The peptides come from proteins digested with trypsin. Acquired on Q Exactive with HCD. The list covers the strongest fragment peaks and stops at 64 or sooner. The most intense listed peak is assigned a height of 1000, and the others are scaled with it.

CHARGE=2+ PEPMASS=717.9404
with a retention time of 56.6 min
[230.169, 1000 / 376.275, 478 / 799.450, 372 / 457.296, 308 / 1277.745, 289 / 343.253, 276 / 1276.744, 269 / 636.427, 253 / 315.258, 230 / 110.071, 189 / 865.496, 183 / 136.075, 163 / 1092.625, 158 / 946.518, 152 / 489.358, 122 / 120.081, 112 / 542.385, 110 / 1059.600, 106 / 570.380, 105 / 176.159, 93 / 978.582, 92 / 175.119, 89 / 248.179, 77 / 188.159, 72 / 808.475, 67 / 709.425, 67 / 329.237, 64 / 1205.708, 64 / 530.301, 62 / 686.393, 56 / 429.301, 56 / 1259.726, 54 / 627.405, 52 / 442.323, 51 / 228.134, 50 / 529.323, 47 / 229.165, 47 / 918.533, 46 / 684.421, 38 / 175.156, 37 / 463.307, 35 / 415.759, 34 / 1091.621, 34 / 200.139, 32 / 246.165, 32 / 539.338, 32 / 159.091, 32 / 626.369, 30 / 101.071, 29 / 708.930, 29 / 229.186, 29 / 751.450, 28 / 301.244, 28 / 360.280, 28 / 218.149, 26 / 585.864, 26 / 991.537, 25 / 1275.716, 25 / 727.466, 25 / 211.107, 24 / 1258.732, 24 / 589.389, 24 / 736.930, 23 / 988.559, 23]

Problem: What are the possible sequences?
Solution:
1. [+229.1629]-LNLGGDFIK[+229.1629] - near certain, 99%

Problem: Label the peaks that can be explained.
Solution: 230.169 cleaved tag, 376.275 y1, 799.450 b6, 457.296 b2, 343.253 b1, 636.427 y3, 315.258 a1, 865.496 y6, 1092.625 y8, 946.518 b7, 489.358 y2, 120.081 immonium F, 542.385 a3, 1059.600 b8, 570.380 b3, 978.582 y7, 808.475 y5, 709.425 prec-NH3 2+, 429.301 a2, 627.405 b4, 228.134 NL internal, 684.421 b5, 200.139 NL-CO internal, 708.930 prec-H2O 2+, 751.450 y4

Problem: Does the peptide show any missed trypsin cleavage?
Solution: There are none.

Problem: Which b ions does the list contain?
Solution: b1, b2, b3, b4, b5, b6, b7 and b8.

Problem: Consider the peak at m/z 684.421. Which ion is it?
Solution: The peak at m/z 684.421 is the ion b5, which here means the first 5 residues (LNLGG), charge 1+.

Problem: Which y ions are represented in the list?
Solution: y1, y2, y3, y4, y5, y6, y7 and y8.